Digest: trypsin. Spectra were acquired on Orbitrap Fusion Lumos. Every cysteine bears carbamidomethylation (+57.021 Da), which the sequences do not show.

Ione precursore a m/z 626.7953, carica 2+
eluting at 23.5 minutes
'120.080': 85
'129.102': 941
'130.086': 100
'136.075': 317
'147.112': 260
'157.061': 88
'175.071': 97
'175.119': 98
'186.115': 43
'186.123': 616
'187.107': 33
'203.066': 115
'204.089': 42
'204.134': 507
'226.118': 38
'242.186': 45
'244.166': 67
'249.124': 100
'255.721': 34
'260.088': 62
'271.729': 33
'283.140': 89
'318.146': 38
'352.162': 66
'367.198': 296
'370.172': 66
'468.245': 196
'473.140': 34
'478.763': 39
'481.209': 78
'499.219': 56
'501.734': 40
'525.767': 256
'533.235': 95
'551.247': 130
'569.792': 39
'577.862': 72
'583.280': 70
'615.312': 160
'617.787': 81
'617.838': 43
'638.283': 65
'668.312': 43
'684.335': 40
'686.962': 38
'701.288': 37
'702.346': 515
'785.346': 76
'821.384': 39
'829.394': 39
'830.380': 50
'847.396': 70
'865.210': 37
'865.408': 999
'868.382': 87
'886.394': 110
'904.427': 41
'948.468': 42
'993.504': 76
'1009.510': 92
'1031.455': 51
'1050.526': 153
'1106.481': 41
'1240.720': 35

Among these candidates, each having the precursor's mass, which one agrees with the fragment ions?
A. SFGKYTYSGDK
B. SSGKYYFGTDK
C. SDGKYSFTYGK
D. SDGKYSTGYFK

Choice C, SDGKYSFTYGK. Tally of matched b and y ions: 5 for A, 4 for B, 18 for C and 14 for D.

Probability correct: 99%
Peaks accounted for: 147.112 [y1] | 204.134 [y2] | 367.198 [y3] | 468.245 [y4] | 615.312 [y5] | 702.346 [y6] | 865.408 [y7] | 993.504 [y8] | 1050.526 [y9] | 525.767 [y9++] | 583.280 [y10++] | 203.066 [b2] | 260.088 [b3] | 551.247 [b5] | 638.283 [b6] | 785.346 [b7] | 886.394 [b8] | 1106.481 [b10] | 129.102 [y1-H2O] | 130.086 [y1-NH3] | 186.123 [y2-H2O] | 187.107 [y2-NH3] | 684.335 [y6-H2O] | 847.396 [y7-H2O] | 370.172 [b4-H2O] | 533.235 [b5-H2O] | 868.382 [b8-H2O] | 1031.455 [b9-H2O] | 175.071 [a2] | 617.787 [precursor-H2O++] | 249.124 [int FT] | 499.219 [int YSFT] | 120.080 [imm F] | 136.075 [imm Y]